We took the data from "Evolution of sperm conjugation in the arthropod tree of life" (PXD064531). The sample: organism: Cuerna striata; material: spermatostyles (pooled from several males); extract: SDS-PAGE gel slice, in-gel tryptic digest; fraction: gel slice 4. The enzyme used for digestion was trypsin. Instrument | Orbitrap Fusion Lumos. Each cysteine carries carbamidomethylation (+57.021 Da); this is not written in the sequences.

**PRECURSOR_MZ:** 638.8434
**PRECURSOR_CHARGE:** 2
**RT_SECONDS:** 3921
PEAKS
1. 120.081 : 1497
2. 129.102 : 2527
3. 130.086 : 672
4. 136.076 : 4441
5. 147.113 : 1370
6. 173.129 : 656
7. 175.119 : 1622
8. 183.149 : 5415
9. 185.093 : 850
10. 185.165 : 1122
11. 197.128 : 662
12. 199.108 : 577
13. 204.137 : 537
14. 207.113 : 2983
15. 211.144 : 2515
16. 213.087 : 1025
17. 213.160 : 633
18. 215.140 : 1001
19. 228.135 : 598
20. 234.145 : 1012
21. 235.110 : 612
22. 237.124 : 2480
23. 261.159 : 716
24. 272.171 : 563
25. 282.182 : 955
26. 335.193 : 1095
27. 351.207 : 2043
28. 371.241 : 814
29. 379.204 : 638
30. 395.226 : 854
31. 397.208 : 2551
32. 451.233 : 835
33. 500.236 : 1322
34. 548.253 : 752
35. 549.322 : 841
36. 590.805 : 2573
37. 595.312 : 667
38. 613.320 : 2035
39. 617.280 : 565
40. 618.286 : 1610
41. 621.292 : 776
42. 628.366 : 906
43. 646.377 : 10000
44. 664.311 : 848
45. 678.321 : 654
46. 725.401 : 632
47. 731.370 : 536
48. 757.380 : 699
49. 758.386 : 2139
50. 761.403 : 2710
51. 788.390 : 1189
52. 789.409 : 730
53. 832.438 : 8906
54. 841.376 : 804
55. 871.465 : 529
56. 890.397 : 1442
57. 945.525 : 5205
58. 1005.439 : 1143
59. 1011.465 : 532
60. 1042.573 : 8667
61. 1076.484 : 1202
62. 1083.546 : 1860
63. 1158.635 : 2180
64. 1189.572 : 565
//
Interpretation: AYPLADPTLTSK, 99%
Calculated mass: 1275.6711 Da
Matched intensity: 61%
Protein: Ribosomal protein eL8/eL30/eS12/Gadd45 domain-containing protein (g.13924, A0A1B6H3B6)
Neutral mass: 1275.672 Da
Matched peaks: 129.102 y1-H2O | 130.086 y1-NH3 | 136.076 Imm-Y | 147.113 y1 | 183.149 int(PL-CO) | 185.093 int(DP-CO) | 197.128 int(TL-H2O) | 199.108 int(PT) | 207.113 a2 | 211.144 int(PL) | 213.087 int(DP) | 215.140 int(TL) | 234.145 y2 | 235.110 b2 | 282.182 int(PLA) | 335.193 y3 | 397.208 int(PLAD) | 549.322 y5 | 595.312 int(PLADPT) | 628.366 y6-H2O | 646.377 y6 | 761.403 y7 | 832.438 y8 | 945.525 y9 | 1042.573 y10